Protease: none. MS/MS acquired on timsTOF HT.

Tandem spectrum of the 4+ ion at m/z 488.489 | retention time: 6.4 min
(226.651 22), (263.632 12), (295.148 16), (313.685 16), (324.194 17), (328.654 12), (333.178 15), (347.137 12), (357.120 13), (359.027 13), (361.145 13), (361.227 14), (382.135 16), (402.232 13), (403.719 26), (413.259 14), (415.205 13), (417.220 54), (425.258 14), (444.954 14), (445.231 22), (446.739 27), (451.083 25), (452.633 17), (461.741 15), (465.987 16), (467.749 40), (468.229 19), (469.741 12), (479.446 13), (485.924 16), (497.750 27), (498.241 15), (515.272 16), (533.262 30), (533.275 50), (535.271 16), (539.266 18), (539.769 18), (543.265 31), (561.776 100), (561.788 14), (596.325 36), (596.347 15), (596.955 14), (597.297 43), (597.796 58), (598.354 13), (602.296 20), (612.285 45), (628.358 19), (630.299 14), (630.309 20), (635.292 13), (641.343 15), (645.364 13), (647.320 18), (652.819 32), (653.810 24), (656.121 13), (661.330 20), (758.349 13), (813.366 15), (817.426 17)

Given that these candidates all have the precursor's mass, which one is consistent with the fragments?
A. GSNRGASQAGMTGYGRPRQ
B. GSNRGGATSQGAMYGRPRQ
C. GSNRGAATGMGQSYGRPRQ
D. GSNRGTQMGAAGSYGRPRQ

A; GSNRGASQAGMTGYGRPRQ.

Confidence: 0.99
Peak assignments:
417.220 → y7²⁺
467.749 → y8²⁺
533.262 → y9²⁺
561.776 → y10²⁺
597.297 → y11²⁺
661.330 → y12²⁺
415.205 → b4
543.265 → b6
630.299 → b7
758.349 → b8
602.296 → b18³⁺
596.325 → y5-NH3
652.819 → y12-NH3²⁺
612.285 → b7-H2O
515.272 → a6
347.137 → internal GMTG
597.796 → y11²⁺ iso1